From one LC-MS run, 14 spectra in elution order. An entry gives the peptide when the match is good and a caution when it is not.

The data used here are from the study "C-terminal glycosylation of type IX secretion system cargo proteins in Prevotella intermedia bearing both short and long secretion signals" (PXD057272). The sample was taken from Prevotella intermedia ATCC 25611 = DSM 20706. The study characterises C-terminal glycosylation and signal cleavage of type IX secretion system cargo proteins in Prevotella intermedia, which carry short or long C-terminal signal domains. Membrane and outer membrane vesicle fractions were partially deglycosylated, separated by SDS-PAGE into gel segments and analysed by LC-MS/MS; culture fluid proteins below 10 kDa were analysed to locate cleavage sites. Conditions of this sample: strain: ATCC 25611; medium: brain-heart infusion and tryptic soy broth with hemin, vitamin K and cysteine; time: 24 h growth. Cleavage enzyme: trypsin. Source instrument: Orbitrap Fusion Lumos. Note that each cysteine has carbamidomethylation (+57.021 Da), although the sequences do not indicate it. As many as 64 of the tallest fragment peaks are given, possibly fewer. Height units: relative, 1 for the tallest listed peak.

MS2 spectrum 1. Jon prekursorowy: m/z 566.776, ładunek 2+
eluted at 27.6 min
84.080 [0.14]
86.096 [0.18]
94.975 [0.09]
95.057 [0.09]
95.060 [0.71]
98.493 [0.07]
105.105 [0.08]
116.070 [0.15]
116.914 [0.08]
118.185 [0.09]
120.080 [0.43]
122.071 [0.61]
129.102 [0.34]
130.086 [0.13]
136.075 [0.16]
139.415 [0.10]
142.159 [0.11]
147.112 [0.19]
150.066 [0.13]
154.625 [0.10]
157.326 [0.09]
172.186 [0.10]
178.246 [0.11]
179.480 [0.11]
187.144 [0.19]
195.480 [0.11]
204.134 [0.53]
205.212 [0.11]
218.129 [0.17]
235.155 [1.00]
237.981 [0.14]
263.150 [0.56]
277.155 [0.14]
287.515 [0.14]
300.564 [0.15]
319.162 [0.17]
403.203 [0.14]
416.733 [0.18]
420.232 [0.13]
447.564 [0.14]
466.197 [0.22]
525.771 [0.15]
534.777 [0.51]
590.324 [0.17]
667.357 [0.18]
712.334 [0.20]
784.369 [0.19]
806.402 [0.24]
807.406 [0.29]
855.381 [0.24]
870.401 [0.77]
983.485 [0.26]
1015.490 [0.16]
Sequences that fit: unknown

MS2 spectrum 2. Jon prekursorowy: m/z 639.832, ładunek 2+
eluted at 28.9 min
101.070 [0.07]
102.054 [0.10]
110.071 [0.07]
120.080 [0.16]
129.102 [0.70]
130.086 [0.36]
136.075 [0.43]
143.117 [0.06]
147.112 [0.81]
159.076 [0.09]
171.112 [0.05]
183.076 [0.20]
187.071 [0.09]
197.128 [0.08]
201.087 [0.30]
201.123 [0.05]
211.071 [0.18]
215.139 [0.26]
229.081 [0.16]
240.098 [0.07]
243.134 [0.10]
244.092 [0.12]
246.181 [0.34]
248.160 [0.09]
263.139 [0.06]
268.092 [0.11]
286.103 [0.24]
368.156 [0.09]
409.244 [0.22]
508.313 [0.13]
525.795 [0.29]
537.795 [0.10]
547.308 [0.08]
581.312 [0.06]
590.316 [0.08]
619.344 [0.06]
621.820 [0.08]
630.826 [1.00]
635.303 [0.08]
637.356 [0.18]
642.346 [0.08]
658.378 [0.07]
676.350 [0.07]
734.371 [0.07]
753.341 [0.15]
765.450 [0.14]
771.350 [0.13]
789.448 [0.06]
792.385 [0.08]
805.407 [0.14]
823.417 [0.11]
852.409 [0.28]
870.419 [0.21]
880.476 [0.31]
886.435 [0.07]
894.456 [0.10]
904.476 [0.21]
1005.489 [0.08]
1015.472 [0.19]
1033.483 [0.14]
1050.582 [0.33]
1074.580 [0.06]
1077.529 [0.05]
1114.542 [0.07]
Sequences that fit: no confident match

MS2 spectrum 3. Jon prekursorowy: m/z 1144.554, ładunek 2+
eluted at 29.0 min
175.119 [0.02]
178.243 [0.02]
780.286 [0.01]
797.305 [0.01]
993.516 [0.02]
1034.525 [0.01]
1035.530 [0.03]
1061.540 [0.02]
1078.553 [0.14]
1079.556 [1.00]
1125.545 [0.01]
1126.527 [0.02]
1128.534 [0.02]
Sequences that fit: unknown

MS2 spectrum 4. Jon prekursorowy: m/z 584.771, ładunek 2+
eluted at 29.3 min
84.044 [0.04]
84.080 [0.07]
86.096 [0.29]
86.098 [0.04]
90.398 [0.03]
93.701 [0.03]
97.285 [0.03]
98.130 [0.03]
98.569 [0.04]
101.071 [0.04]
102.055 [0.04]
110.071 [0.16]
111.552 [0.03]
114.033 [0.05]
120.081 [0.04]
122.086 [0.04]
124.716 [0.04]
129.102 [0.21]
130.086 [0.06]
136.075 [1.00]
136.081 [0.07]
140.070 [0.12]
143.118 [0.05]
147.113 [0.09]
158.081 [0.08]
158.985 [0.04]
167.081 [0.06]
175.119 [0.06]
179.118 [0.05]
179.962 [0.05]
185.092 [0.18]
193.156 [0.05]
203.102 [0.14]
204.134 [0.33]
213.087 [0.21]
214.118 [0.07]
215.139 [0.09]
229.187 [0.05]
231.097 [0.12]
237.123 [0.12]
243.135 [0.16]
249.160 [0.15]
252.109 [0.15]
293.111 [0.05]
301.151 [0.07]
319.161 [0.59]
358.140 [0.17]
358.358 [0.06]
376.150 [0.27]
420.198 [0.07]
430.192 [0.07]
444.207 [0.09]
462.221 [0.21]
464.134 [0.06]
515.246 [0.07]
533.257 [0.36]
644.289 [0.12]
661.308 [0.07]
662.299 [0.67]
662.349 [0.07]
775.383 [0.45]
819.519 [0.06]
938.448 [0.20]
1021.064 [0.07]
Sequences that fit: none found

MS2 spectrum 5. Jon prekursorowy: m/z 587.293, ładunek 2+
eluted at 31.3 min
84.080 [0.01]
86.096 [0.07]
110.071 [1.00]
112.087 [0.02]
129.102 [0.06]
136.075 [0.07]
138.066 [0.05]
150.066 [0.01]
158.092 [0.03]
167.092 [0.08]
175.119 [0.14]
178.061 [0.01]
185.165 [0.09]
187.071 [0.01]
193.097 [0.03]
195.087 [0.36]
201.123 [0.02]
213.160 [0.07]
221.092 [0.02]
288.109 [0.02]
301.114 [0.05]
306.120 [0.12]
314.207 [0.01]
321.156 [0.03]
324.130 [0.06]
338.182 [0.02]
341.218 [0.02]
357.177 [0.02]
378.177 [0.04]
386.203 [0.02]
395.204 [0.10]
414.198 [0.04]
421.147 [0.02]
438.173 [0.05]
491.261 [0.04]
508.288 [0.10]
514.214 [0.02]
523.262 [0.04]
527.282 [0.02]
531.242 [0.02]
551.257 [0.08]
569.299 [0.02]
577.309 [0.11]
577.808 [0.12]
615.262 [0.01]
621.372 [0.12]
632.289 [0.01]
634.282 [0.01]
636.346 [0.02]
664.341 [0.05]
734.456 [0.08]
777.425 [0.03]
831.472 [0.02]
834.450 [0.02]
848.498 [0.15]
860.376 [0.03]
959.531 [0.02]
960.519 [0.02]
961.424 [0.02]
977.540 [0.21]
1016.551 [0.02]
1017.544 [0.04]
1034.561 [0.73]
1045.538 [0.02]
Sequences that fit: no confident match

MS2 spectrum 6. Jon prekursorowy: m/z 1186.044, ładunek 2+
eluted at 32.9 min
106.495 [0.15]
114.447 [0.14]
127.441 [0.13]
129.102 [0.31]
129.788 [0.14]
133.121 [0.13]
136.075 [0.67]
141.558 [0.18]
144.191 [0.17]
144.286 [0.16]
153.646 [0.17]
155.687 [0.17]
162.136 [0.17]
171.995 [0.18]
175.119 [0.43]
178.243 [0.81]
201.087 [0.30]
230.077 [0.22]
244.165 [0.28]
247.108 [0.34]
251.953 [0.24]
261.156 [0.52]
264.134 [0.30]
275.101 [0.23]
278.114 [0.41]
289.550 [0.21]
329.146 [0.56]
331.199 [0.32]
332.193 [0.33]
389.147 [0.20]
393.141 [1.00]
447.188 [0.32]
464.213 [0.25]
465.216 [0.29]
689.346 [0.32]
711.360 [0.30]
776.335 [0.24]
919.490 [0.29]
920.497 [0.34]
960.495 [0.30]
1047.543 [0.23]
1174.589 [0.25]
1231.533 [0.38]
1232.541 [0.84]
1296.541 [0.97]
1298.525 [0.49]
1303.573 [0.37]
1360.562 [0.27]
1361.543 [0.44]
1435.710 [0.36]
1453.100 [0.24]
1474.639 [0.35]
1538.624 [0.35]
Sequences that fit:
  QYDSDNNVNFVDKEELEANK | fairly high, 85%
Interpreted peaks: y1-H2O+ at 129.102 | imm(Y) at 136.075 | y2+ at 261.156 | a2+ at 264.134 | b2-NH3+ at 275.101 | y3+ at 332.193 | b3-H2O+ at 389.147 | y8+ at 960.495 | y10+ at 1174.589 | b11+ at 1296.541 | y12+ at 1435.710

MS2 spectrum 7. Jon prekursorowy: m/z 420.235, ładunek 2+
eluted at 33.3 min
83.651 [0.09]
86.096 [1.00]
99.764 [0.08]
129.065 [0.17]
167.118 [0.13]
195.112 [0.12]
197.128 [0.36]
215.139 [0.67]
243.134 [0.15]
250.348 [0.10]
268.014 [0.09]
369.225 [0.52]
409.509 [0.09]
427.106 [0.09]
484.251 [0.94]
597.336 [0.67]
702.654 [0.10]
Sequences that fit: not identified

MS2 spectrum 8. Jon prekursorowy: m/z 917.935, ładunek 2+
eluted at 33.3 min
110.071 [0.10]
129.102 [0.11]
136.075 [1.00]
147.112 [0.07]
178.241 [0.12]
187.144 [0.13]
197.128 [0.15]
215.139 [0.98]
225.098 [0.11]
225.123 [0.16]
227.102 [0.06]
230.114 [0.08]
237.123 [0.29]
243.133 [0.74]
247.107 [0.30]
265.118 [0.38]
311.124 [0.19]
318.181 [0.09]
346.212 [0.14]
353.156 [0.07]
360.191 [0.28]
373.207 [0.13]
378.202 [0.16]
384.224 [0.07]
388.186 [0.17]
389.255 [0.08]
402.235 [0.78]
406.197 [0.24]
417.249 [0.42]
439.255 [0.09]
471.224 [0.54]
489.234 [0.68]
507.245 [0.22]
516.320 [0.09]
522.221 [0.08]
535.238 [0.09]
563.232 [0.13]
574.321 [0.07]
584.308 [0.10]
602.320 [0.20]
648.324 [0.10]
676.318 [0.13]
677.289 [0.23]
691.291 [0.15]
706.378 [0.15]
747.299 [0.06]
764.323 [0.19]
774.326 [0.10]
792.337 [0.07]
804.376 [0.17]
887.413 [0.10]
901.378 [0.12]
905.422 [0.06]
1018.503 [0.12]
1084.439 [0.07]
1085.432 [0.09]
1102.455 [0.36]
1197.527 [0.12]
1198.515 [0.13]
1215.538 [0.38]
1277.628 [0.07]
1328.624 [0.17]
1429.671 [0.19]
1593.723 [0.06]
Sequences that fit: no peptide assigned

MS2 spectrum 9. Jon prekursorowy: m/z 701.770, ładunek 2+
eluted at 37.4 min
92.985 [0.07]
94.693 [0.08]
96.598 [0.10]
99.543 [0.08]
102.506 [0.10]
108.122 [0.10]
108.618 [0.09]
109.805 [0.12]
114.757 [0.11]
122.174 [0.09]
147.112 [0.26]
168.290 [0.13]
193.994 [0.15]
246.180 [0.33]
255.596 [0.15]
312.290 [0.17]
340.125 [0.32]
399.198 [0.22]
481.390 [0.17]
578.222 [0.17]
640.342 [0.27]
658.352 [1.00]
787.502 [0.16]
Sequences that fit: unknown

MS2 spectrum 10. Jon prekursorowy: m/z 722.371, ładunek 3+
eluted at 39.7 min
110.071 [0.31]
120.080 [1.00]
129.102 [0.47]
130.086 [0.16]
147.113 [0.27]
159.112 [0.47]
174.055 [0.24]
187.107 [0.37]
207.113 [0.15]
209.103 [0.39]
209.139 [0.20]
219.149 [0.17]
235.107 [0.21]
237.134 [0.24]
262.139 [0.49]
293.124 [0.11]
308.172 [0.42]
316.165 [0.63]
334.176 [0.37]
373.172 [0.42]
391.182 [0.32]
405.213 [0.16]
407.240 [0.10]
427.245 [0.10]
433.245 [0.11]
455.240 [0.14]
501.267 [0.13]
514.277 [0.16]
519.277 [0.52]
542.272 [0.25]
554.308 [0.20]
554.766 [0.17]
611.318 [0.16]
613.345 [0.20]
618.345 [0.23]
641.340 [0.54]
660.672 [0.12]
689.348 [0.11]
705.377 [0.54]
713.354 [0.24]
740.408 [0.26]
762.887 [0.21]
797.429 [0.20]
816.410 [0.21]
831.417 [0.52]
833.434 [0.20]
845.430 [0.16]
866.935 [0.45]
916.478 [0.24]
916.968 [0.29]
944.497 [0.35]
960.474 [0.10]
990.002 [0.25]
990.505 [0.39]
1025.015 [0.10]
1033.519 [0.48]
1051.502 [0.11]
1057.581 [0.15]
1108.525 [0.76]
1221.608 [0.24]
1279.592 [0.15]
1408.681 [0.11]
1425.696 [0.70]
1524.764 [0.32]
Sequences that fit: no confident match

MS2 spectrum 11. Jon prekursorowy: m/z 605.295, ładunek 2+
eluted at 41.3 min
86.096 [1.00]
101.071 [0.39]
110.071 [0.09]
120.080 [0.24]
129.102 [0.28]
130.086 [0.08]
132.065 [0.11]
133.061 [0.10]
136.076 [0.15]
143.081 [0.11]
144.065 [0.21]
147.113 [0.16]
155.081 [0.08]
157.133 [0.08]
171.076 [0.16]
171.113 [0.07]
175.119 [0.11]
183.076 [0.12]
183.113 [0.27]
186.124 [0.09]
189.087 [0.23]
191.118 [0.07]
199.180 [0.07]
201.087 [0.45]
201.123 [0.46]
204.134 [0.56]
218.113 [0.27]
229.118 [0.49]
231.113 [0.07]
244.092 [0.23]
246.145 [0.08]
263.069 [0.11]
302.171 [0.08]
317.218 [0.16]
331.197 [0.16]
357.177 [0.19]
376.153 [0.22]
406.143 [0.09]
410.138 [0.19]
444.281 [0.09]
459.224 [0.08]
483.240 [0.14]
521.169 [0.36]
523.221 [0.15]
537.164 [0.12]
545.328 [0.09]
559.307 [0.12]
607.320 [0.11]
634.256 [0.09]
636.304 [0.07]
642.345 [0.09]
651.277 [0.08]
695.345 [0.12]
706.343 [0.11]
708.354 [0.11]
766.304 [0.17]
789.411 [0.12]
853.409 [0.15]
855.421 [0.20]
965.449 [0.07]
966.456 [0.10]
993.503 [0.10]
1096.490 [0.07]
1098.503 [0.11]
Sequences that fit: no peptide assigned

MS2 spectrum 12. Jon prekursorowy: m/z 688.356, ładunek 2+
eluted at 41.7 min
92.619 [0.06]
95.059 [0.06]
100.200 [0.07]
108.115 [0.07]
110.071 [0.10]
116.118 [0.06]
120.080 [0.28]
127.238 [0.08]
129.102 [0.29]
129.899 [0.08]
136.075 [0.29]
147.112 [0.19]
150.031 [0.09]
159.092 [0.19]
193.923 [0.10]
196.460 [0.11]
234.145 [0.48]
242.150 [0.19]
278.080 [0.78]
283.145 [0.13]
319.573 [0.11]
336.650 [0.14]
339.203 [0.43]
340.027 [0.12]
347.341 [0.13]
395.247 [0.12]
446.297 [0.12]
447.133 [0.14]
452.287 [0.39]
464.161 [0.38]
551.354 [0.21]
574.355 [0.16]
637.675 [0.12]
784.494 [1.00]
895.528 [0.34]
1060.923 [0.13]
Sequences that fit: unidentified

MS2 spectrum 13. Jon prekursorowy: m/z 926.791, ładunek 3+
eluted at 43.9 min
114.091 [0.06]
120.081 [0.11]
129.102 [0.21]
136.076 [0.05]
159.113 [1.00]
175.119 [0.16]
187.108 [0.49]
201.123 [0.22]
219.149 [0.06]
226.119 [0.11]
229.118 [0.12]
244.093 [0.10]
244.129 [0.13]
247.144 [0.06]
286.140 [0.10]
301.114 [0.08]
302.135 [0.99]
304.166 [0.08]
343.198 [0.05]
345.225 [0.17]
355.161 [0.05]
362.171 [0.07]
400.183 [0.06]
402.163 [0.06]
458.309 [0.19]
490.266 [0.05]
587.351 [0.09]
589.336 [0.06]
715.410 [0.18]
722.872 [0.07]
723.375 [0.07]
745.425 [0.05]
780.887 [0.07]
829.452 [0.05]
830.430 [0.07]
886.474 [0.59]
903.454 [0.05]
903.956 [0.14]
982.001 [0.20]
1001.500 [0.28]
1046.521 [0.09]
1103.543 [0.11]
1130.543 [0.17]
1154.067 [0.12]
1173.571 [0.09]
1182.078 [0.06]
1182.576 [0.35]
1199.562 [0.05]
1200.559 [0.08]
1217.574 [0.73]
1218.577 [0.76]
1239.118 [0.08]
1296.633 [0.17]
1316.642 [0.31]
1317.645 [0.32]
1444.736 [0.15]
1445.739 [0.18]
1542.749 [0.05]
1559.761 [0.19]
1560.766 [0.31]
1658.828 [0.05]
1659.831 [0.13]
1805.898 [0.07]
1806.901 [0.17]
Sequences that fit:
  SVDLGTNEGVFVDKVSEDGNGAEIGLR at M+1 | fairly high, 90%
Interpreted peaks: imm(F) at 120.081 | a2+ at 159.113 | y1+ at 175.119 | b2+ at 187.108 | internal DL-CO at 201.123 | internal VF-CO at 219.149 | internal DL at 229.118 | internal NE at 244.093 | internal DK at 244.129 | internal VF at 247.144 | internal DLG at 286.140 | internal NEG at 301.114 | b3+ at 302.135 | internal GVF at 304.166 | internal VDK at 343.198 | y3+ at 345.225 | internal FVD at 362.171 | internal NEGV at 400.183 | internal GTNE at 402.163 | y4+ at 458.309 | internal FVDK at 490.266 | y5+ at 587.351 | y7+ at 715.410 | y14++ at 722.872 | y14++ isotope at 723.375 | y8+ at 829.452 | y9+ at 886.474 | y17++ at 903.454 | y17++ isotope at 903.956 | y10+ at 1001.500 | y11+ at 1130.543 | y23-NH3++ at 1173.571 | y23++ at 1182.078 | y23++ isotope at 1182.576 | y12-H2O+ at 1199.562 | y12-NH3+ at 1200.559 | y12+ at 1217.574 | y12+ isotope at 1218.577 | y13+ at 1316.642 | y13+ isotope at 1317.645 | y14+ at 1444.736 | y14+ isotope at 1445.739 | y15-NH3+ at 1542.749 | y15+ at 1559.761 | y15+ isotope at 1560.766 | y16+ at 1658.828 | y16+ isotope at 1659.831 | y17+ at 1805.898 | y17+ isotope at 1806.901

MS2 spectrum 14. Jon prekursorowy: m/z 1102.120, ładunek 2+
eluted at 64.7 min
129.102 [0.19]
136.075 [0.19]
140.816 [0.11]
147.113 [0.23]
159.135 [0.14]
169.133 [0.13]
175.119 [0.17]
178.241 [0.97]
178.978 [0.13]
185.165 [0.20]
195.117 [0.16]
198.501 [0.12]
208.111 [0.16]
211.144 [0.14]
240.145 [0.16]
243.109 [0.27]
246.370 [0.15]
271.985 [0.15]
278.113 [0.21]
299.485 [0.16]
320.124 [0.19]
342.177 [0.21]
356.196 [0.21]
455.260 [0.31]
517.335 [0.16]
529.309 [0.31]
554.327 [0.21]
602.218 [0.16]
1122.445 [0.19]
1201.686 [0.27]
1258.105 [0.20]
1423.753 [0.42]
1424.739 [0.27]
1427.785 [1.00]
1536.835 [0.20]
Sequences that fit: not identified